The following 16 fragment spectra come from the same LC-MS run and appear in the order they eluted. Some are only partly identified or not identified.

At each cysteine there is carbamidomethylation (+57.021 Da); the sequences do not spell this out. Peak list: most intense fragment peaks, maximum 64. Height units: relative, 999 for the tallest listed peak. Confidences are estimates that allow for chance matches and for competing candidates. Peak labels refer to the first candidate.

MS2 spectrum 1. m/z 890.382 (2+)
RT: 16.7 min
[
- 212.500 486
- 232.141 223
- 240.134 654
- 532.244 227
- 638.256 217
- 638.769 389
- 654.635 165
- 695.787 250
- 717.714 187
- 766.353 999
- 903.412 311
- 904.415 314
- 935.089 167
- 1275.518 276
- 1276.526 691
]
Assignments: y2 = 232.141; y6 = 532.244; y8 = 766.353; y9 = 903.412; y12 = 1275.518; b3-H2O = 240.134; y9 isotope = 904.415; y12 isotope = 1276.526
First choice: GTVMNPCDHPHGGGEGR picked at isotope +2 (strong, 90%)
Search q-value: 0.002
Order taken from the database: G1-N5, P6-D8, P10-H11, G12-E15, G16-R17

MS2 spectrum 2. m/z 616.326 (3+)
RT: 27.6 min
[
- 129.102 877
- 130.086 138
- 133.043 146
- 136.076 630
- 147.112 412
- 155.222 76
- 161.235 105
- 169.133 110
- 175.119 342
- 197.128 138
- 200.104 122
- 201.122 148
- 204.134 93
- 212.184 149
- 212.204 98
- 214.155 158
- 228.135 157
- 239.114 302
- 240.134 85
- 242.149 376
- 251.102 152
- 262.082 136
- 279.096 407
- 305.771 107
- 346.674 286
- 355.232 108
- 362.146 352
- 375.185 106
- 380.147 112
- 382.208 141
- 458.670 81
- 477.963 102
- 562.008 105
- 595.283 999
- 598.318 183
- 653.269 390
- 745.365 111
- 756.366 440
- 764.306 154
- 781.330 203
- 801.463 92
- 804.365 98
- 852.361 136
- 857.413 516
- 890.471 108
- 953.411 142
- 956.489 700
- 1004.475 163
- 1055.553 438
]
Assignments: y1 = 175.119; y7 = 756.366; y8 = 857.413; y9 = 956.489; y10 = 1055.553; b2 = 239.114; b5 = 595.283; b6++ = 346.674; b8 = 890.471
First choice: THELNPVVVTGTGTHQR picked at isotope +1 (very strong, 99%)
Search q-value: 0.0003
Order taken from the database: T1-H2, E3-N5, G11-Q16

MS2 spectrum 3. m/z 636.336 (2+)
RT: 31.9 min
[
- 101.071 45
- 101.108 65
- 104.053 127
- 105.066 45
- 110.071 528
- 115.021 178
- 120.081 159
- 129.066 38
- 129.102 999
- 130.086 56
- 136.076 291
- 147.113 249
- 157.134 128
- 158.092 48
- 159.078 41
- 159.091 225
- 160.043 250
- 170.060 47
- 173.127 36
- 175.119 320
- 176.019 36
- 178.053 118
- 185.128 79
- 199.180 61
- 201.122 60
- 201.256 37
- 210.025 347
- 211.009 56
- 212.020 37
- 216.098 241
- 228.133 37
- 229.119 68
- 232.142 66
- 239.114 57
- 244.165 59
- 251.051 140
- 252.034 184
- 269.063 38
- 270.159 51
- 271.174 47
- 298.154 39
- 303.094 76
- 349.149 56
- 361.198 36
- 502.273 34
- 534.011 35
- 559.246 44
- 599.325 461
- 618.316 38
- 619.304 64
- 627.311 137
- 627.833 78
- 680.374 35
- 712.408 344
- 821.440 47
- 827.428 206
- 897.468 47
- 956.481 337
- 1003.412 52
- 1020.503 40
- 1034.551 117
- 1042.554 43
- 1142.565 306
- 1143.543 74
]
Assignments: y1 = 175.119; y4 = 502.273; y5 = 599.325; y6 = 712.408; y7 = 827.428; y8 = 956.481; y9 = 1142.565; b4 = 559.246; y1-NH3 = 158.092; b2-NH3 = 298.154; a1 = 101.108; p-NH3++ = 627.311; imm(Q) = 101.071; imm(W) = 159.091
First choice: KWEDLPQQAR picked at isotope +1 (very strong, 99%)
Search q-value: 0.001
Order taken from the database: Q7-A9

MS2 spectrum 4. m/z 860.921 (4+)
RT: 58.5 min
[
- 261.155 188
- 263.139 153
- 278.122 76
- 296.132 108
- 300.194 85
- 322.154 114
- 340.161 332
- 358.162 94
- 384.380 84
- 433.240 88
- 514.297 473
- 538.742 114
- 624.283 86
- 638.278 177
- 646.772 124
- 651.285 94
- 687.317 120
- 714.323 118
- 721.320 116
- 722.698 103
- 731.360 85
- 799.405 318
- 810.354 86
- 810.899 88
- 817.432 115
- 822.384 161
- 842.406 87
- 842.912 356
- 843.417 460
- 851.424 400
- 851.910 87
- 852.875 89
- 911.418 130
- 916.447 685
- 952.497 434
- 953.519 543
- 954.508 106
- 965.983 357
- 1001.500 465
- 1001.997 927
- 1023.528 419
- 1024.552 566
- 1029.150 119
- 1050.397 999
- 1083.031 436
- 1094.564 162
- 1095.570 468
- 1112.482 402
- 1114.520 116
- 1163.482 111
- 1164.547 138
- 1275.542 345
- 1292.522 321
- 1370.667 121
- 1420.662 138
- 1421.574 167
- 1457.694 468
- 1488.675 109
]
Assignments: y2 = 261.155; y5 = 514.297; y14++ = 799.405; y15++ = 842.912; y16++ = 916.447; y17++ = 965.983; y18++ = 1001.500; y19++ = 1083.031; y20++ = 1164.547; b3 = 340.161; b9 = 911.418; b11 = 1112.482; b12 = 1275.542; b12++ = 638.278; b3-H2O = 322.154; b7-H2O = 721.320; b8-H2O = 822.384; b13-NH3 = 1421.574; y15++ isotope = 843.417; y18++ isotope = 1001.997
First choice: TTHPNTSTASNYYAVFSHINDRPSTYPGVNK picked at isotope +1 (strong, 90%)
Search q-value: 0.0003
Order taken from the database: T1-H3, P4-A9, S10-N11, H18-Y26, P27-V29, N30-K31

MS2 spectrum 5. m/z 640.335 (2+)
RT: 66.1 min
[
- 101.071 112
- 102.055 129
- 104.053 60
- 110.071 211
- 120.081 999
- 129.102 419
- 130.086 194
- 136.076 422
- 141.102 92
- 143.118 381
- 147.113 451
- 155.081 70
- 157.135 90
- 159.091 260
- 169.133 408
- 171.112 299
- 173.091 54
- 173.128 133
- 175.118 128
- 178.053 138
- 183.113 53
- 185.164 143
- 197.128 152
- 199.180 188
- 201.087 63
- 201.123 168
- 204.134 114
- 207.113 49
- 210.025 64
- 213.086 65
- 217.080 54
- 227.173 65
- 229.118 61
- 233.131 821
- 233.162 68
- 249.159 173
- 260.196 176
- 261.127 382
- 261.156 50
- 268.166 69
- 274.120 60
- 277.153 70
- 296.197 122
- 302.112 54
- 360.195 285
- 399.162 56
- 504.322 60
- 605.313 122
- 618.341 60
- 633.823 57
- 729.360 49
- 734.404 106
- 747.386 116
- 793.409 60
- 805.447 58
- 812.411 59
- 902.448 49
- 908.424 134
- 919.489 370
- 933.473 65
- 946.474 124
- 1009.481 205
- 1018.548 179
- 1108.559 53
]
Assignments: y1 = 147.113; y6 = 793.409; y8 = 1009.481; y9 = 1108.559; b2 = 171.112; y1-H2O = 129.102; y1-NH3 = 130.086; y2-NH3 = 277.153; a2 = 143.118; imm(Q) = 101.071; imm(E) = 102.055; imm(F) = 120.081
First choice: GLVTDEIQEFK picked at isotope +1 (very strong, 99%)
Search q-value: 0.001
Order taken from the database: G1-L2, T4-D5, E6-F10

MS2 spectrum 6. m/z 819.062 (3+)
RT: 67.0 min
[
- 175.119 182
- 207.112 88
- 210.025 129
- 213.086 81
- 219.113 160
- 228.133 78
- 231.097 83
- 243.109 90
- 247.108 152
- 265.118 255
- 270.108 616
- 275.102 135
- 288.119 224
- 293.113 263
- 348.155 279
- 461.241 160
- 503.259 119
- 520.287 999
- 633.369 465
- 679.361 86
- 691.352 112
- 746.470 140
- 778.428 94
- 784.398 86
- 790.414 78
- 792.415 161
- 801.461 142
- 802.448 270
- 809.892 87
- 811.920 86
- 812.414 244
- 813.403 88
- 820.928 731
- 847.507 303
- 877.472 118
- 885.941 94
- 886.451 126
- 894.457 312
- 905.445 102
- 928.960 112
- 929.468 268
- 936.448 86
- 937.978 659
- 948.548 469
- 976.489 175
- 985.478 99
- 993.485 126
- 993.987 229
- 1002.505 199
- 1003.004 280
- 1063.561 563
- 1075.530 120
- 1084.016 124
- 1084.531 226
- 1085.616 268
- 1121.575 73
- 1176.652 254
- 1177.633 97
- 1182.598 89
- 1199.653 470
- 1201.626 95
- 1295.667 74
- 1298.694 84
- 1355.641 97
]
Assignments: y1 = 175.119; y4 = 520.287; y5 = 633.369; y7 = 847.507; y8 = 948.548; y9 = 1085.616; y10 = 1199.653; y14++ = 792.415; y15++ = 820.928; y16++ = 894.457; y17++ = 937.978; y18++ = 1002.505; y19++ = 1084.016; b3 = 288.119; y4-NH3 = 503.259; y15-H2O++ = 811.920; y15-NH3++ = 812.414; y16-NH3++ = 885.941; y17-H2O++ = 928.960; y17-NH3++ = 929.468; y18-H2O++ = 993.485; y18-NH3++ = 993.987; y19-NH3++ = 1075.530; b3-H2O = 270.108; int. TE-H2O = 213.086; int. TE = 231.097; int. EY-CO = 265.118; int. EY-H2O = 275.102; int. EY = 293.113; y18++ isotope = 1003.004
First choice: GTEYESFGGNNVNHTTILPFTR picked at isotope +1 (very strong, 99%)
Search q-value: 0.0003
Order taken from the database: G1-E3, G9-V12, T16-I17, P19-T21

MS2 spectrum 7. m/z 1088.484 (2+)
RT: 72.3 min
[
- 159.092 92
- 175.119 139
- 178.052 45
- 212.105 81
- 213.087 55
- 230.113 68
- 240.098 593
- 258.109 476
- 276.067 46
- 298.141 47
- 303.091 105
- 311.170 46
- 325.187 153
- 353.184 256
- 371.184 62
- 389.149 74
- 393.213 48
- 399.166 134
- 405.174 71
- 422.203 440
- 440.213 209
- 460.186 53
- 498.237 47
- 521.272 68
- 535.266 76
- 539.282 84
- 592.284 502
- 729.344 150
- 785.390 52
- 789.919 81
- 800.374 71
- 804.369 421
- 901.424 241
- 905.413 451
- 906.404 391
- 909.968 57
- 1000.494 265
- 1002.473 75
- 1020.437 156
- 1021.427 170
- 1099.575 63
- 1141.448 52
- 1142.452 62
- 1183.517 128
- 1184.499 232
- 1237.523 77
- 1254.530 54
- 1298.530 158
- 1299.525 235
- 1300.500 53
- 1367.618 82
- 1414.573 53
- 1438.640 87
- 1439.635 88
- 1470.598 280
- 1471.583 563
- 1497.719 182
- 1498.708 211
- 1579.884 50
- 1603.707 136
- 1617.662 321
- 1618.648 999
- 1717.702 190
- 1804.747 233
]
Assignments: y1 = 175.119; y4 = 535.266; y5 = 592.284; y7 = 804.369; y8 = 905.413; y9 = 1020.437; y10 = 1183.517; y11 = 1298.530; y13 = 1470.598; y14 = 1617.662; y11 isotope = 1299.525
First choice: EKLSVFGDDYDTPDGSCIR picked at isotope +2 (strong, 90%)
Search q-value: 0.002
Order taken from the database: E1-V5, G7-D8, P13-D14, S16-I18

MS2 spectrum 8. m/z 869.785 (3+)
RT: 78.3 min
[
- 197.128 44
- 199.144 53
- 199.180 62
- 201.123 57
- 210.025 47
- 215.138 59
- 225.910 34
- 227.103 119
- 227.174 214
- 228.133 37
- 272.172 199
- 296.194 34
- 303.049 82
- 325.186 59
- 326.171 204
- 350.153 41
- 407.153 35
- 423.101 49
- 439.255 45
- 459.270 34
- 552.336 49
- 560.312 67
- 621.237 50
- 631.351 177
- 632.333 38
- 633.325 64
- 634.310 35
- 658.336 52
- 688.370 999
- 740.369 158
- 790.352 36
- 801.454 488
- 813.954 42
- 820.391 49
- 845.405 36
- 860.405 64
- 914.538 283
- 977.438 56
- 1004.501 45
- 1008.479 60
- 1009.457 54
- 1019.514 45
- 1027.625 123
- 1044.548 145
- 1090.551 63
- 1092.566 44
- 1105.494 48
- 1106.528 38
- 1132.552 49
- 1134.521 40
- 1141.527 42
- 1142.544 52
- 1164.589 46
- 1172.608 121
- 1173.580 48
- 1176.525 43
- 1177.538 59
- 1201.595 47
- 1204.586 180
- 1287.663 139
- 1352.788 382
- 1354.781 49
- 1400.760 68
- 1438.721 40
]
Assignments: y4 = 459.270; y5 = 560.312; y6 = 631.351; y7 = 688.370; y8 = 801.454; y9 = 914.538; y10 = 1027.625; y13 = 1352.788; y21++ = 1204.586; b2 = 199.144; b5 = 621.237; b13++ = 790.352; y15-NH3++ = 813.954; int. LL-CO = 199.180; int. PE = 227.103; int. LL = 227.174; int. NI = 228.133; int. PEV = 326.171; int. NEY = 407.153; int. CDM[Oxidation] = 423.101; int. PEVL = 439.255; int. PEVLL = 552.336
First choice: VVCDM[Oxidation]VNEYKPEVLLIGATNIGR picked at isotope +1 (strong, 90%)
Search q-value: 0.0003
Order taken from the database: C3-M5, V6-K10, P11-V13, N20-R23

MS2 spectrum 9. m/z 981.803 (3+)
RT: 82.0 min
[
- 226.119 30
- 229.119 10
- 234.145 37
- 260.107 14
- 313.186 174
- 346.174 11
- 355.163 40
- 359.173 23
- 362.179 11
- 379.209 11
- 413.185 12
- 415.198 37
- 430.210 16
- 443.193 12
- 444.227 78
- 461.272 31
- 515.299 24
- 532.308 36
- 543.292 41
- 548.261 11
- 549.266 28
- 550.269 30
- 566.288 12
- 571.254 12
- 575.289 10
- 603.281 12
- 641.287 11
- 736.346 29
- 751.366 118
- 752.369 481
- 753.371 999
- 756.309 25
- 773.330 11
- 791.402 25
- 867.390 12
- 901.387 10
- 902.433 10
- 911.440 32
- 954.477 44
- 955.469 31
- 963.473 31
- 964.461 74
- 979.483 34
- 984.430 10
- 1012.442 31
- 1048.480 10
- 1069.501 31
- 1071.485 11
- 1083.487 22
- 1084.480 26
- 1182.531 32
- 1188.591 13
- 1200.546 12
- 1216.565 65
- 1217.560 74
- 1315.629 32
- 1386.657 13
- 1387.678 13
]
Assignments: y2 = 234.145; y4 = 461.272; y5 = 532.308; y7 = 791.402; y8 = 954.477; y9 = 1069.501; y10 = 1216.565; y11 = 1315.629; y12 = 1386.657; b3 = 313.186; b4 = 444.227; b5 = 543.292; b7-NH3 = 751.366; a5 = 515.299; int. PQE = 355.163; int. QMV = 359.173; int. PQESQA = 641.287; b7-NH3 isotope = 752.369; b7-NH3 2nd isotope = 753.371; y10 isotope = 1217.560
First choice: AIQMVPQESQADQQAVFDYCVANISK picked at isotope +3 (moderate, 80%); or none of these (very weak, 20%)

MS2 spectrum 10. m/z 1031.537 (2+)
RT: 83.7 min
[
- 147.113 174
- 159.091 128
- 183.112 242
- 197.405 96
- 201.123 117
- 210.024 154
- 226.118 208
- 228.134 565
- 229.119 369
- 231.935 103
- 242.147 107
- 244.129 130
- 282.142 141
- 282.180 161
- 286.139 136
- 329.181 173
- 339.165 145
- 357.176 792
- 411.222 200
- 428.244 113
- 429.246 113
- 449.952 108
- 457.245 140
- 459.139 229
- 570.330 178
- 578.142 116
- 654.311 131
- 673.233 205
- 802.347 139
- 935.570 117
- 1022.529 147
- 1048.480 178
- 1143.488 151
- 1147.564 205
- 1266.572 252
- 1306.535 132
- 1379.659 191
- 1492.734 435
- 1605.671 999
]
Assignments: y1 = 147.113; y12 = 1266.572; y13 = 1379.659; y14 = 1492.734; b2 = 244.129; b4 = 457.245; b5 = 570.330; b2-H2O = 226.118; a4 = 429.246; p-H2O++ = 1022.529
First choice: N[Deamidated]KNVILIDDMVDTAGTITK (weak, 50%); or NKN[Deamidated]VILIDDMVDTAGTITK (very weak, 20%); or none of these (very weak, 30%)

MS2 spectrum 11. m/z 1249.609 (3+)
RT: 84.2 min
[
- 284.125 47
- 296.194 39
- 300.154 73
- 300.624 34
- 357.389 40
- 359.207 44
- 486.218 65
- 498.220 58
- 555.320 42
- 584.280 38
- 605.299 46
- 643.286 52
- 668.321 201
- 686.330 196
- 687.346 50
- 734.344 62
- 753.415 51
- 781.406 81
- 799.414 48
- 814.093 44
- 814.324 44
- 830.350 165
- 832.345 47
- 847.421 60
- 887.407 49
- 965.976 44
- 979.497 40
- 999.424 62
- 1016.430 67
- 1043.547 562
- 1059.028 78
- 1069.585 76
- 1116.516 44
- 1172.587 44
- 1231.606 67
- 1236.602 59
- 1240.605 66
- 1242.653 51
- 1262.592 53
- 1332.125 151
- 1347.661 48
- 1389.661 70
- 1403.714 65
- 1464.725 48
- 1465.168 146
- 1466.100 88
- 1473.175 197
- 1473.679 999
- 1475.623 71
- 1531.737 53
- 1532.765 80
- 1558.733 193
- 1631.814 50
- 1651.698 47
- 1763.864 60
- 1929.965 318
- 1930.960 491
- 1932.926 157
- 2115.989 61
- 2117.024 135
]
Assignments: y5 = 605.299; y6 = 734.344; y7 = 847.421; y9 = 1043.547; y13 = 1531.737; y17 = 1929.965; y23++ = 1332.125; y24++ = 1389.661; y26++ = 1473.679; y28++ = 1558.733; b3 = 300.154; b7 = 686.330; b8 = 799.414; y26-NH3++ = 1465.168; b7-H2O = 668.321; b8-H2O = 781.406; int. PAD = 284.125; int. WPAM = 486.218; y17 isotope = 1930.960
First choice: LADETVGIPADTTN[Deamidated]TEWPAMVECAKPVIEQSTNR picked at isotope +2 (strong, 85%); or none of these (very weak, 15%)
Order taken from the database: L1-D3, E4-V6, P9-A10, T12-W17, P18-V21, E22-K25, P26-V27, Q30-R34

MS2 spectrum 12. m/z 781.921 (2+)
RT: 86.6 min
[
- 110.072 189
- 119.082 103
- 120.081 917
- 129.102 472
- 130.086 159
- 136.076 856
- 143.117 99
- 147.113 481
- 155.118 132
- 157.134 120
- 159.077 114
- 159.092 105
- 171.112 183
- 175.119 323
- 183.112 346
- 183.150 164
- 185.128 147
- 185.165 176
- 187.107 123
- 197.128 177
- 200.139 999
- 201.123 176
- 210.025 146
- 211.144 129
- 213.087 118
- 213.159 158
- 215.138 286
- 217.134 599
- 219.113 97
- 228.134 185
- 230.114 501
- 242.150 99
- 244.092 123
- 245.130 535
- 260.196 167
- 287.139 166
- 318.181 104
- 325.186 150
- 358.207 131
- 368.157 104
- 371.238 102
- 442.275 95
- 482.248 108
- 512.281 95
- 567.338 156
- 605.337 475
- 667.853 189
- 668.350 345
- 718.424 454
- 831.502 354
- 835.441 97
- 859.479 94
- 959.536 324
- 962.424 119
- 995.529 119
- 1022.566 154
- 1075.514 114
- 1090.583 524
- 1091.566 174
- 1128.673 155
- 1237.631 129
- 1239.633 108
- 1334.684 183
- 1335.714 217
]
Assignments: y1 = 147.113; y2 = 260.196; y8 = 959.536; y9 = 1090.583; y11 = 1334.684; y11++ = 667.853; b2 = 228.134; b3 = 325.186; y1-H2O = 129.102; y1-NH3 = 130.086; a2 = 200.139; imm(F) = 120.081; y11++ isotope = 668.350
First choice: NLPFMTQDELLIK picked at isotope +1 (very strong, 99%)
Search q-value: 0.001
Order taken from the database: N1-L2, T6-L11

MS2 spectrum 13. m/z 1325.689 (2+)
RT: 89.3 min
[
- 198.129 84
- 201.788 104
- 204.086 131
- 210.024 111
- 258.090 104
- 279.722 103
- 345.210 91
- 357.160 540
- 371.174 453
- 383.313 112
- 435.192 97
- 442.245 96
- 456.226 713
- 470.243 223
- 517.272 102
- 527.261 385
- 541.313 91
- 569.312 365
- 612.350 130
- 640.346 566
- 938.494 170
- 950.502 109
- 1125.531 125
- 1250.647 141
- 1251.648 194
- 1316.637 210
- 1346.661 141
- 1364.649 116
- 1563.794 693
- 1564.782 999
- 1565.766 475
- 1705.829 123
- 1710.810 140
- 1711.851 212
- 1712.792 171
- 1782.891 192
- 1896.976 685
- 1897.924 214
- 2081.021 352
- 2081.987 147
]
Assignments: y8 = 950.502; y11 = 1250.647; y14 = 1563.794; b3 = 371.174; b4 = 470.243; b5 = 569.312; b6 = 640.346; b9 = 938.494; b23++ = 1251.648; a4 = 442.245; a5 = 541.313; a6 = 612.350; int. PCV = 357.160; int. PCVV = 456.226
First choice: LPCVVAINAFPTDTKAELDFVEAK picked at isotope +2 (moderate, 75%); or LPCVVAIN[Deamidated]AFPTDTKAELDFVEAK picked at isotope +1 (very weak, 10%); or none of these (very weak, 15%)

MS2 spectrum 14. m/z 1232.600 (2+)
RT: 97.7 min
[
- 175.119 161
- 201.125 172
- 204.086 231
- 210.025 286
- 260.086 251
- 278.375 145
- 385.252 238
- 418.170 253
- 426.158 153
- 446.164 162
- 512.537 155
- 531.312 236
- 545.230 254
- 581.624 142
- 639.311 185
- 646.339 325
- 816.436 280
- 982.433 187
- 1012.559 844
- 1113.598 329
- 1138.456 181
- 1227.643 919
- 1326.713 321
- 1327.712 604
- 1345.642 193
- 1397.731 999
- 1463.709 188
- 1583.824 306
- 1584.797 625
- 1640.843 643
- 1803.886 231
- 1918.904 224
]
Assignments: y5 = 531.312; y6 = 646.339; y8 = 816.436; y10 = 1012.559; y11 = 1113.598; y12 = 1227.643; y13 = 1326.713; y14 = 1397.731; y15 = 1583.824; y16 = 1640.843; y17 = 1803.886; b3 = 260.086; b4 = 446.164; b5 = 545.230; y2-NH3 = 201.125; a4 = 418.170; y13 isotope = 1327.712
First choice: SGDWVDYGWAVNTPVAVDAELAK picked at isotope +1 (moderate, 75%); or SGDWVDYGWAVNTPVAVDAEIAK picked at isotope +1 (very weak, 25%)

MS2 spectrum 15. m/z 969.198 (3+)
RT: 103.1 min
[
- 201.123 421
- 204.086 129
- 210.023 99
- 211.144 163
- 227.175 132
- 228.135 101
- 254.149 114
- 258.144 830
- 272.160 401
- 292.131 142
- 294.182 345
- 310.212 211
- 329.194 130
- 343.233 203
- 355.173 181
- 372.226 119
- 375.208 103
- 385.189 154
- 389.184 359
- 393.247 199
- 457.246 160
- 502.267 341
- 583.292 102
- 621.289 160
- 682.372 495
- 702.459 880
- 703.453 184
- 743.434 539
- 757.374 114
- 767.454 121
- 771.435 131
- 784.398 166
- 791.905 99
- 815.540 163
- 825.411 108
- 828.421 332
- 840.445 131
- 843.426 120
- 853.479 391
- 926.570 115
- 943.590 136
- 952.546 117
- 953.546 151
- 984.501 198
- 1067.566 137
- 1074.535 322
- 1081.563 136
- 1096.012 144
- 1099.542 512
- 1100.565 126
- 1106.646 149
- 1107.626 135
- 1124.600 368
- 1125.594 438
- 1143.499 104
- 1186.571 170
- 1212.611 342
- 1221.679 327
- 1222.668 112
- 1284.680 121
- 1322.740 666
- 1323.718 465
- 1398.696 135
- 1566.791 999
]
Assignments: y2 = 294.182; y3 = 393.247; y6 = 702.459; y7 = 815.540; y8 = 943.590; y9 = 1106.646; y10 = 1221.679; y11 = 1322.740; b3 = 272.160; b5 = 502.267; b10 = 1074.535; b12 = 1284.680; y8-NH3 = 926.570; b3-H2O = 254.149; b4-H2O = 385.189; b13-H2O = 1323.718; int. PLV = 310.212; int. ASMV = 389.184
First choice: IASMVIDKESPLGQLTDYQLPLVVFK picked at isotope +1 (strong, 85%); or none of these (very weak, 15%)
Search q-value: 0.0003
Order taken from the database: I1-S3, M4-V5, I6-S10, P11-L12, G13-L15, P21-V23, F25-K26

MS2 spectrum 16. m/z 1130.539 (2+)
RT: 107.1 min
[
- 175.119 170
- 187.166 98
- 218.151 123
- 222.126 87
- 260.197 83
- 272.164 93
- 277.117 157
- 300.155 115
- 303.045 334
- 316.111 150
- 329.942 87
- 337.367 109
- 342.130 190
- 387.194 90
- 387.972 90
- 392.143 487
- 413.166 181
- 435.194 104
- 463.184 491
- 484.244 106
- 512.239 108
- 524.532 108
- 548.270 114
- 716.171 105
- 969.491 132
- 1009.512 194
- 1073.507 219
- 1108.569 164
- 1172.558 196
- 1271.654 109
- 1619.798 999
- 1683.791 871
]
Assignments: y1 = 175.119; y9 = 1073.507; y10 = 1172.558; y11 = 1271.654; y15 = 1683.791; b2 = 277.117; b3 = 392.143; b4 = 463.184; y9-CH4SO = 1009.512; y15-CH4SO = 1619.798; int. DAL = 300.155; int. EDA = 316.111; int. PED = 342.130; int. PEDA = 413.166
First choice: FEDALPEDAVVYM[Oxidation]LSMSGIR picked at isotope +1 (weak, 55%); or FEDALPEDAVVYMLSM[Oxidation]SGIR picked at isotope +1 (very weak, 35%)

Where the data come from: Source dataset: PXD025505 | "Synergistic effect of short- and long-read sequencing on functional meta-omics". Conditions of this sample: organism: human gut metagenome; material: feces; clinical group: healthy; extract: protein fraction from sequential DNA/RNA/protein extraction, in-gel tryptic digest. The peptides result from digestion with trypsin. The spectra were recorded on Q Exactive HF.